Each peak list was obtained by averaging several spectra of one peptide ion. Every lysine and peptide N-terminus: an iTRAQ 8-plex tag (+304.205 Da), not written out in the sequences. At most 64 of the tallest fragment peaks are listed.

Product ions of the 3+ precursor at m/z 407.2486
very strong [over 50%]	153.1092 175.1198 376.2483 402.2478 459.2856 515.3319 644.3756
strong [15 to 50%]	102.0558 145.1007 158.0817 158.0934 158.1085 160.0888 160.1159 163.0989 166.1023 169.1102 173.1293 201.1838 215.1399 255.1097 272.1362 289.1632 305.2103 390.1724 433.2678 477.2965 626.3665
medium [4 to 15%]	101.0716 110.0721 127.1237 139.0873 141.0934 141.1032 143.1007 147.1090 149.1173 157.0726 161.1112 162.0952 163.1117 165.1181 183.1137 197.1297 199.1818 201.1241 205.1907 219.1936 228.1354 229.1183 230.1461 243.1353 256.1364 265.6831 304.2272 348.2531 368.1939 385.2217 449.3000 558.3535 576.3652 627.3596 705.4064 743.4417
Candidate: ATVELLNR (0.99)
Modifications: only the fixed ones
Chemical formula: C46[13C]7H94N15[15N]O16
Intensity explained: 58%
Bond coverage: 7 of 7
Protein's organism: Escherichia coli
Assigned peaks:
mz,ion
102.0558,Imm-E
158.0934,y1-NH3
173.1293,internal TV-CO
175.1198,y1
183.1137,internal TV-H2O
201.1241,internal TV
215.1399,internal EL-CO
228.1354,internal LN
229.1183,internal VE
243.1353,internal EL
272.1362,y2-NH3
289.1632,y2
305.2103,cleaved tag
348.2531,a1
376.2483,b1
385.2217,y3-NH3
402.2478,y3
449.3000,a2
459.2856,b2-H2O
477.2965,b2
515.3319,y4
558.3535,b3-H2O
576.3652,b3
626.3665,y5-H2O
627.3596,y5-H2O M+1
644.3756,y5
705.4064,b4
743.4417,y6

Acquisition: The biological source of the sample is Escherichia coli. Fragmentation by HCD.